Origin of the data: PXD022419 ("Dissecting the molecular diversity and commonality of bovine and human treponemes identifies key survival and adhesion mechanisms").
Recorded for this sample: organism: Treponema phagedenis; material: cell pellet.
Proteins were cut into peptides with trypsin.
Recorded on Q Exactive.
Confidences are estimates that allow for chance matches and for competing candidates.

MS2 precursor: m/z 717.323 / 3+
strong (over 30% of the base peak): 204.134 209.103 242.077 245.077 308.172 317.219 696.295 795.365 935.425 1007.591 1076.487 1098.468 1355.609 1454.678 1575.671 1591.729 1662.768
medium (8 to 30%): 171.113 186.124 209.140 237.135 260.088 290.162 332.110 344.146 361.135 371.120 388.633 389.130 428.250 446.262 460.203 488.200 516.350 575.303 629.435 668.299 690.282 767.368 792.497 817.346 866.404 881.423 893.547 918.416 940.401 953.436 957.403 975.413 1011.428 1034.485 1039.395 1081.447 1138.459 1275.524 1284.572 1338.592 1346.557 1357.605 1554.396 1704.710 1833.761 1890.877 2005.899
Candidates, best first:
1. GSDEVAHVASVSANNDEEIGK, carrying a sodium ion in place of a proton (+21.982 Da) at an undetermined site (prob. 0.90)
Observed mass: 2148.947 Da
Explained peaks:
mz,ion
171.11,VA internal
186.12,y2-H2O
204.13,y2
209.10,AH internal
209.14,HV-CO internal
237.14,HV internal
242.08,b3-H2O
245.08,DE internal
260.09,b3
308.17,VAH internal
317.22,y3
332.11,SDE internal
344.15,DEV internal
361.14,a4
371.12,b4-H2O
389.13,b4
428.25,y4-H2O
446.26,y4
460.20,a5
488.20,b5
575.30,y5
668.30,a7
696.30,b7
767.37,a8
795.37,b8
866.40,b9
881.42,y17^2
935.43,b10-H2O
940.40,y8
953.44,b10
1011.43,y9
1034.49,b11-H2O
1081.45,y10-NH3
1098.47,y10
1284.57,y12
1338.59,y13-NH3
1355.61,y13
1454.68,y14
1575.67,b16
1591.73,y15
1662.77,y16
1704.71,b17
1833.76,b18
1890.88,y18
2005.90,y19